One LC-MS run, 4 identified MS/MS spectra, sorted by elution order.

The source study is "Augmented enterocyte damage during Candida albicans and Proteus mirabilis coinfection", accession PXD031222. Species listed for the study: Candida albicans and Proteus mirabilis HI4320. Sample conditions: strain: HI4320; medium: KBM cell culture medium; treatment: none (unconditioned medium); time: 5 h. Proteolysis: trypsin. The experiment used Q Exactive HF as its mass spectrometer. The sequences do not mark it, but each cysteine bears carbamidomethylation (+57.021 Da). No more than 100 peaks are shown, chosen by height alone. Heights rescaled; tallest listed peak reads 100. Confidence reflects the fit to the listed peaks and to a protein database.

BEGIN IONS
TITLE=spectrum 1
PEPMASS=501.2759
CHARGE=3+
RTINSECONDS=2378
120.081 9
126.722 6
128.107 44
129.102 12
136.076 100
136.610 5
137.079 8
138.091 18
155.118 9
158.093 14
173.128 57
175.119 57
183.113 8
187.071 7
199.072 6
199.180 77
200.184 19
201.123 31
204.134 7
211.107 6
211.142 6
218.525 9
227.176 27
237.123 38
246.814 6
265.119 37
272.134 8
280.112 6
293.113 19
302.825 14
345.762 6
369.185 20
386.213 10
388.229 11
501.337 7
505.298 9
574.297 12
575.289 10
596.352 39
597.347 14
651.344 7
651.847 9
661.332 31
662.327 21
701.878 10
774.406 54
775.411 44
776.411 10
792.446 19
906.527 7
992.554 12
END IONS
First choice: VTYESIGRPLPNR, probability 0.99
Mods: none
Elemental formula: C66H108N20O20
Theoretical neutral mass: 1500.8049 Da
Organism: Proteus mirabilis
Measured neutral mass: 1500.806 Da
Order not fixed by the main ion series: Y3-E4, S5-R8, P9-L10, P11-N12
Peak identities:
Y immonium 136.076
Y immonium iso1 137.079
y1-NH3 158.093
a2 173.128
y1 175.119
b2-H2O 183.113
b2 201.123
internal-PL 211.142
internal-TY-CO 237.123
internal-TY 265.119
y2-NH3 272.134
internal-YE 293.113
y3-NH3 369.185
y3 386.213
y9^2 505.298
y5 596.352
y11^2 651.344
y11^2 iso1 651.847
y12^2 701.878
y7-NH3 792.446
y9-NH3 992.554

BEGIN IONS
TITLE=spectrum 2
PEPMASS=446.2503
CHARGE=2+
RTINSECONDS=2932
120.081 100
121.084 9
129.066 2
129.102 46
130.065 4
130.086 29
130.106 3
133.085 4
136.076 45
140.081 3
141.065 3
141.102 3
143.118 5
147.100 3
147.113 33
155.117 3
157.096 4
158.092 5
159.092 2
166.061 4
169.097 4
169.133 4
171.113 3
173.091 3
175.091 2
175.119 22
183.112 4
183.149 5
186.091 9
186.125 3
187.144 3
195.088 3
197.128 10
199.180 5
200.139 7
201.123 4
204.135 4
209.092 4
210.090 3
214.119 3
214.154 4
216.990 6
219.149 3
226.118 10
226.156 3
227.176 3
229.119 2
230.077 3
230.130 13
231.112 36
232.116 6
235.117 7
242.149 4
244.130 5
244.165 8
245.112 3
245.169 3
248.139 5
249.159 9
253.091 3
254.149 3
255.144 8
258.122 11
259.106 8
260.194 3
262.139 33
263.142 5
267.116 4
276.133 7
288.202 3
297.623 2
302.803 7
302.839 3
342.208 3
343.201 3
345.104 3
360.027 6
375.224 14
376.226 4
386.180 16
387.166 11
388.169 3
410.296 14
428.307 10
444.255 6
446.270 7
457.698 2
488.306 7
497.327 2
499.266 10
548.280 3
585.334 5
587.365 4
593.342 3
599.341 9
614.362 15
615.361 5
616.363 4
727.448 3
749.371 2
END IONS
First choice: QFQLLDK, probability 0.99
Mods: none
Elemental formula: C41H66N10O12
Theoretical neutral mass: 890.4862 Da
Organism: Proteus mirabilis
Measured neutral mass: 890.486 Da
Order not fixed by the main ion series: Q1-F2
Peak identities:
F immonium 120.081
F immonium iso1 121.084
y1-H2O 129.102
y1-NH3 130.086
y1-H2O iso1 130.106
y1 147.113
y2-H2O 244.130
y2-NH3 245.112
a2 248.139
b2-H2O 258.122
b2-NH3 259.106
y2 262.139
y2 iso1 263.142
b2 276.133
y3 375.224
y3 iso1 376.226
b3-H2O 386.180
b3-NH3 387.166
b3-NH3 iso1 388.169
y4 488.306
b4-H2O 499.266
y5-NH3 599.341

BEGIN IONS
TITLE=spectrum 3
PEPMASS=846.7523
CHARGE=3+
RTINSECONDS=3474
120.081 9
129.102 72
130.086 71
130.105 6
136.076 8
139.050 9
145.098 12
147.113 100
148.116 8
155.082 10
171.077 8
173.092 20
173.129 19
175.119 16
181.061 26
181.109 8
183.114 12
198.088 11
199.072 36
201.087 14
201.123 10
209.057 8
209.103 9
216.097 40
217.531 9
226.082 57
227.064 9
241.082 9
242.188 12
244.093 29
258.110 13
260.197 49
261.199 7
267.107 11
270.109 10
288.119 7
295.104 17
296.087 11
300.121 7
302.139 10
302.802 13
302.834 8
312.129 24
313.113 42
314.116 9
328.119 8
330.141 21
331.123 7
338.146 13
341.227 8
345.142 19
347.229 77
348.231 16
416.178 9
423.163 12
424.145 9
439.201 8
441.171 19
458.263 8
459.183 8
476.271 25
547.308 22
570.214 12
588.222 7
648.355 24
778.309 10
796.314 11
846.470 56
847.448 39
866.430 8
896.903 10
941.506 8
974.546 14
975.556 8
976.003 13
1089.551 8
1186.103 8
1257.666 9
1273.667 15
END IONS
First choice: ENSQEAHEAIRPSDINVTAESLK, probability 0.99
Mods: none
Elemental formula: C105H172N32O41
Theoretical neutral mass: 2537.2358 Da
Organism: Proteus mirabilis
Measured neutral mass: 2537.235 Da
Order not fixed by the main ion series: E1-N2, A6-H7, E8-R11, P12-D14, I15-V17
Peak identities:
y1-H2O 129.102
y1-NH3 130.086
y1-H2O iso1 130.105
internal-TA-CO 145.098
y1 147.113
y1 iso1 148.116
internal-TA-H2O 155.082
internal-TA 173.092
internal-VT-CO 173.129
internal-AH-CO 181.109
internal-VT-H2O 183.114
internal-EA 201.087
internal-VT 201.123
internal-AH 209.103
a2 216.097
b2-H2O 226.082
b2-NH3 227.064
y2-H2O 242.188
b2 244.093
internal-QE 258.110
y2 260.197
y2 iso1 261.199
internal-HE 267.107
internal-AES-H2O 270.109
internal-AES 288.119
internal-PSD 300.121
internal-NSQ-H2O 312.129
b3-H2O 313.113
b3-H2O iso1 314.116
internal-NSQ 330.141
b3 331.123
internal-EAH 338.146
internal-AIR 341.227
internal-SQE 345.142
y3 347.229
y3 iso1 348.231
internal-SQEA 416.178
b4-H2O 441.171
y4-H2O 458.263
b4 459.183
y4 476.271
y5 547.308
b5-H2O 570.214
b5 588.222
y6 648.355
b7-H2O 778.309
b7 796.314
y9 974.546
y9 iso1 975.556
y18^2 976.003
y12 1273.667

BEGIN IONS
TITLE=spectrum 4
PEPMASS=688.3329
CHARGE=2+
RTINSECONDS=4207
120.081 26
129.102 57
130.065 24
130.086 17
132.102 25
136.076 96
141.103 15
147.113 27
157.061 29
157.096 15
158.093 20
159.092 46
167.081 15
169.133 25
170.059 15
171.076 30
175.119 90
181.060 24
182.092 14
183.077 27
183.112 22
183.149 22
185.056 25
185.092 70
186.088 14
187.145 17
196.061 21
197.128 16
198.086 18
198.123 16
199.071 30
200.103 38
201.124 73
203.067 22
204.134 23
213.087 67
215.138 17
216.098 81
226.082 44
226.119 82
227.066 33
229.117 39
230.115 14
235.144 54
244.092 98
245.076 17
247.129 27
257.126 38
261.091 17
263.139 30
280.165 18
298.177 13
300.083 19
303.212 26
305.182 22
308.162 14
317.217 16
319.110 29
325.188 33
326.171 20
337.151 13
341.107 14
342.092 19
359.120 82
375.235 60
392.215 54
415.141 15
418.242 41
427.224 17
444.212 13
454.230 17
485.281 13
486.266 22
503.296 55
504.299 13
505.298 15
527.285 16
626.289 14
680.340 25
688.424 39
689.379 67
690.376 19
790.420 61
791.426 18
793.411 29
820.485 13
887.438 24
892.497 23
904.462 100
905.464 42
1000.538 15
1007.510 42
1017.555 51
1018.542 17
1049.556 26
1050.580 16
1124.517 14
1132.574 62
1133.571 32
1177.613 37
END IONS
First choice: NEDLNTWQSLR, probability 0.99
Mods: none
Elemental formula: C58H90N18O21
Theoretical neutral mass: 1374.6528 Da
Organism: Proteus mirabilis
Measured neutral mass: 1374.651 Da
Order not fixed by the main ion series: N1-E2, T6-W7, S9-L10
Peak identities:
y1-NH3 158.093
W immonium 159.092
y1 175.119
a2 216.098
b2-H2O 226.082
b2-NH3 227.066
b2 244.092
b3-H2O 341.107
b3-NH3 342.092
b3 359.120
y3 375.235
internal-DLNT 444.212
y4-H2O 485.281
y4-NH3 486.266
y4 503.296
y4 iso1 504.299
y6 790.420
y6 iso1 791.426
y7-NH3 887.438
y7 904.462
y7 iso1 905.464
y8 1017.555
y9 1132.574
y9 iso1 1133.571
Probably mixed in: AQGIDVLFDDRK, 2+, precursor 688.86. Ions: y1 147.113, b2 200.103, b3 257.126, y2 303.212, y3 418.242, y5 680.340, y8 1007.510, y10 1177.613